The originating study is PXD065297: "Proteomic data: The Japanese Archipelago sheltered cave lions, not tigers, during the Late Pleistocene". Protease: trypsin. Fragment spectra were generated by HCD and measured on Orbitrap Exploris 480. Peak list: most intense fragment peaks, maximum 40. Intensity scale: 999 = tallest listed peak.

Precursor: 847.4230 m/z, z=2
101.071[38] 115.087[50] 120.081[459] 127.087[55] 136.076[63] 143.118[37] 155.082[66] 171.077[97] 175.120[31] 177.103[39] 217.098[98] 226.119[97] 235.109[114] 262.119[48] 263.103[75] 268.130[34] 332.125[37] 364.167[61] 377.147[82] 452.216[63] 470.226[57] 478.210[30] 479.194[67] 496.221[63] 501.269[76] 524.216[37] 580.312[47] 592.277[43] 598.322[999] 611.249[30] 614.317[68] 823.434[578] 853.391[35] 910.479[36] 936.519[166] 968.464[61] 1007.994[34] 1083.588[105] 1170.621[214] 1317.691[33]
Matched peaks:
101.071,immonium Q
120.081,immonium F
217.098,int(FS-H2O)
226.119,int(PQ)
235.109,int(FS)
262.119,b3
263.103,int(FD)
377.147,b4
452.216,int(PPQE)
496.221,a5
501.269,y4
524.216,b5
580.312,y5-H2O
598.322,y5
611.249,b6
823.434,y7
853.391,b8-H2O
936.519,y8
968.464,b9
1083.588,y9
1170.621,y10
1317.691,y11
Likeliest peptide: GGFDFSFLPQPPQEK
Estimated confidence: almost certain, 99%
Runners-up: n/a
PTMs: none | Elemental formula: C80H112N18O23 | Calculated monoisotopic mass: 1692.8148 Da | Precursor mass error: +9.8 ppm | Matched intensity: 80% | Bonds covered: 9 of 14 | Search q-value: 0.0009